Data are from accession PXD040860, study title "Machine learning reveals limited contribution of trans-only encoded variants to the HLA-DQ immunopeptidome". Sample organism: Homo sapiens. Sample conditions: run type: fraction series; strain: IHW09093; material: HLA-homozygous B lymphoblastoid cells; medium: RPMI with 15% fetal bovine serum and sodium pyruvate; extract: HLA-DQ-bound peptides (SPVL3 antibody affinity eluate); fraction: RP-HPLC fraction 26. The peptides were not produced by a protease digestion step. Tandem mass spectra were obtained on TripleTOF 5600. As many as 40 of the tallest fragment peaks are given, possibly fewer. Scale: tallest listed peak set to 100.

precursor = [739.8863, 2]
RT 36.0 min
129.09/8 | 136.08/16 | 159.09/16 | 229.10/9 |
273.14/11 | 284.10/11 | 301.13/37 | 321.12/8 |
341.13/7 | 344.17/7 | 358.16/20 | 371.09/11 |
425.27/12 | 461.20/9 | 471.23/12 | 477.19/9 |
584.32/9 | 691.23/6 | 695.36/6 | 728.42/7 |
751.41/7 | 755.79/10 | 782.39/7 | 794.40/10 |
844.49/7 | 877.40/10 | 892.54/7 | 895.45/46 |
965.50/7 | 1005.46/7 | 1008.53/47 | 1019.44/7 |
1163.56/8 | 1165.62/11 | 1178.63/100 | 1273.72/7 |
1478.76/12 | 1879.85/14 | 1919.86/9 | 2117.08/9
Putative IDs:
- NWGLLTFREETL [high]
Modified residues: none; Calculated monoisotopic mass: 1477.7565 Da; Mass error: +1.0 ppm; From protein: Leucyl-cystinyl aminopeptidase (LNPEP, Q9UIQ6); Location: 432-443; Precursor neutral mass: 1477.758 Da
Identified fragments: 794.40 -> y6, 895.45 -> y7, 1008.53 -> y8, 1178.63 -> y10, 301.13 -> b2, 358.16 -> b3, 471.23 -> b4, 584.32 -> b5, 284.10 -> b2-NH3, 341.13 -> b3-NH3, 273.14 -> a2, 1478.76 -> p, 159.09 -> imm(W)